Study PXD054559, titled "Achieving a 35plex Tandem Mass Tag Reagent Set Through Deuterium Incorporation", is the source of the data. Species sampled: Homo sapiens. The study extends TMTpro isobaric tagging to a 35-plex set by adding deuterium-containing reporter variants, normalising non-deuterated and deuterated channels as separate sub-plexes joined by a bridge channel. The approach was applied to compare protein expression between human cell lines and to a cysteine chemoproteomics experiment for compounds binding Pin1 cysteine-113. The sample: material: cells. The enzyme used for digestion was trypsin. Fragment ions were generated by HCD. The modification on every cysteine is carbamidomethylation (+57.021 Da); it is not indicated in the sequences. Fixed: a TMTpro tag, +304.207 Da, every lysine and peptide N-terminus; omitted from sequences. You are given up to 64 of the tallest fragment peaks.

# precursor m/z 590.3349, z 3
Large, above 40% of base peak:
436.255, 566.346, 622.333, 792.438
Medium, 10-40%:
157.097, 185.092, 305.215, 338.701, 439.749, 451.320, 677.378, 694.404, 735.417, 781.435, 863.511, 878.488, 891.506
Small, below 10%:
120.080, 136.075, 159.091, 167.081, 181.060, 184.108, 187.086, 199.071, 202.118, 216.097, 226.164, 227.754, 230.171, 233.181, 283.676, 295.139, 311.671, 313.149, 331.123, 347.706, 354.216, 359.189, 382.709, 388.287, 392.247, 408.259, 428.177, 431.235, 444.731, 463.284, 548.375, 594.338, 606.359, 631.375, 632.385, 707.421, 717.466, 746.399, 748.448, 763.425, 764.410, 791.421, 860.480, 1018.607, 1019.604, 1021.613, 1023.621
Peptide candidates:
1. MWLGVPSQDK: 99%
Modified residues: only the fixed ones | Molecular formula: C68[13C]14H131N15[15N]4O21S | Monoisotopic mass: 1767.9839 Da | Precursor error: -0.6 ppm | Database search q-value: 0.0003 | Protein match: Exportin-6 (XPO6, Q96QU8) | Location: 75-84
Peak annotations: int. GV 157.097, immonium W 159.091, int. PS-H2O 167.081, int. PS 185.092, int. SQ 216.097, y(1)^2 226.164, y(2)^2 283.676, int. PSQ-H2O 295.139, intact tag 305.215, int. PSQ 313.149, int. SQD 331.123, y(3)-H2O^2 338.701, y(3)^2 347.706, y(4)-NH3^2 382.709, a(1) 408.259, int. PSQD 428.177, y(5)-NH3^2 431.235, b(1) 436.255, y(5)^2 439.749, y(1) 451.320, y(2) 566.346, a(2) 594.338, b(2) 622.333, y(3)-NH3 677.378, y(3) 694.404, a(3) 707.421, b(3) 735.417, y(4)-H2O 763.425, y(4)-NH3 764.410, y(4) 781.435, b(4) 792.438, y(5)-H2O 860.480, a(5) 863.511, y(5) 878.488, b(5) 891.506